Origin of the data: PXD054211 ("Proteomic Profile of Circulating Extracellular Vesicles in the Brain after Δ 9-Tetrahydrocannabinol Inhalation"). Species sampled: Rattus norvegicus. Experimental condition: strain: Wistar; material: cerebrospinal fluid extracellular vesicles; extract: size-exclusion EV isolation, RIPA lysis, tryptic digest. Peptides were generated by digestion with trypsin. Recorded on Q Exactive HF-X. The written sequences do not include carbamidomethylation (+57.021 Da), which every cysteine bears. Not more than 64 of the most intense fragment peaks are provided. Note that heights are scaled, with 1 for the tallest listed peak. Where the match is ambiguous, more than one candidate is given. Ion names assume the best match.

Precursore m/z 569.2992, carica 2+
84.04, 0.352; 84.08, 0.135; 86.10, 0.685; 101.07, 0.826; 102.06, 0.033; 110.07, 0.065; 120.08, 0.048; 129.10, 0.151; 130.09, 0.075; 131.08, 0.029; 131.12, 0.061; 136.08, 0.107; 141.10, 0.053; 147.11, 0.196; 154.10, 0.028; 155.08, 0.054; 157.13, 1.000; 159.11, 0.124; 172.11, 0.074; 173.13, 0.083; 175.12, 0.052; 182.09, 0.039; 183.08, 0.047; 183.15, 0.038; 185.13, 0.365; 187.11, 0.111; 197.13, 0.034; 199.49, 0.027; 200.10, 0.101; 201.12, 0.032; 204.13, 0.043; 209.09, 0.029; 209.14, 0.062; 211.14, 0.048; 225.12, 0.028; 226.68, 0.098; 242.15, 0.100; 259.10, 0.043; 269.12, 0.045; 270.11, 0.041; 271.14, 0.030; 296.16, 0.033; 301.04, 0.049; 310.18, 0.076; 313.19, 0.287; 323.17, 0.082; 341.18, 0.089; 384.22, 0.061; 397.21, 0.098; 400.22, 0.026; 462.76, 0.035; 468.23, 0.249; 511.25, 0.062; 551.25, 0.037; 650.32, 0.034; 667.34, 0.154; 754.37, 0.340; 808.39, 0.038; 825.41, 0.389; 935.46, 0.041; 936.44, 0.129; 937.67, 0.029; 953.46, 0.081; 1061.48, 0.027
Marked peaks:
* 84.04 = Q-NH3 immonium
* 84.08 = K-NH3 immonium
* 86.10 = L/I immonium
* 101.07 = Q immonium
* 129.10 = y1-H2O
* 130.09 = y1-NH3
* 136.08 = Y immonium
* 147.11 = y1
* 157.13 = a2
* 159.11 = int(SV-CO)
* 172.11 = int(QA-CO)
* 185.13 = b2
* 187.11 = int(SV)
* 200.10 = int(QA)
* 242.15 = int(LQ)
* 259.10 = int(GNS)
* 271.14 = int(VGN)
* 296.16 = b3-NH3
* 310.18 = y2
* 313.19 = b3
* 384.22 = b4
* 397.21 = y3
* 400.22 = int(LQAS)
* 468.23 = y9-H2O++
* 511.25 = y4
* 551.25 = y5-NH3
* 650.32 = y6-NH3
* 667.34 = y6
* 754.37 = y7
* 825.41 = y8
* 935.46 = y9-H2O
* 936.44 = y9-NH3
* 953.46 = y9
Ranked matches:
* ALQASVGNSYK	very strong
Elemental formula: C49H80N14O17
Error: +1.1 ppm
Backbone bonds with an ion: 8 of 10
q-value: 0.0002
Order not fixed by the main ion series: A1-L2, V6-G7